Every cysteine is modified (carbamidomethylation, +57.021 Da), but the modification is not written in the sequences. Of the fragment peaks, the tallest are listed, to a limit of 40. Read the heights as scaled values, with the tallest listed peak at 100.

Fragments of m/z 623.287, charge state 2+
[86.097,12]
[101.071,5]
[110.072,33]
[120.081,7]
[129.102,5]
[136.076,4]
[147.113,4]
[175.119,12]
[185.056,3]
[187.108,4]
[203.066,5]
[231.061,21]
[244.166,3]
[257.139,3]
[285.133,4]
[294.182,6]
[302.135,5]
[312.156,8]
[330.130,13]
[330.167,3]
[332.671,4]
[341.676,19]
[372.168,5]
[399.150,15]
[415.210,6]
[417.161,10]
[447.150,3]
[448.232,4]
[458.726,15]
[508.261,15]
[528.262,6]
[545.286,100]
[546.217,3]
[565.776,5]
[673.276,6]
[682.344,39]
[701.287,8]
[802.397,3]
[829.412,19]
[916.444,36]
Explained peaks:
175.119: y1
448.232: y3
545.286: y4
682.344: y5
341.676: y5^2
829.412: y6
415.210: y6^2
916.444: y7
458.726: y7^2
508.261: y8^2
565.776: y9^2
231.061: b2
330.130: b3
417.161: b4
701.287: b6
528.262: y4-17
399.150: b4-18
546.217: b5-18
203.066: a2
302.135: a3
187.108: internal VS
257.139: internal FH-28
285.133: internal FH
372.168: internal SFH
86.097: imm(L/I)
110.072: imm(H)
120.081: imm(F)
Peptide call: DDVSFHPCIR
Probability: 0.99
Chemical formula: C53H80N16O17S
Monoisotopic mass: 1244.5608 Da
Share of listed intensity explained: 88%
Organism: Homo sapiens
Precursor neutral mass: 1244.559 Da

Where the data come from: Taxon: Homo sapiens. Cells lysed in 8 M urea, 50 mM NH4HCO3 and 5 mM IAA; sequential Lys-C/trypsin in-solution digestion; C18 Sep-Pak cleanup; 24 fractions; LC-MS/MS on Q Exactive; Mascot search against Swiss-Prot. The sample: run type: fraction series; strain: Hep3B; material: cells; health: hepatocellular carcinoma; method: Q Exactive, data-dependent LC-MS/MS; fraction: fraction 24. Ions fragmented via HCD.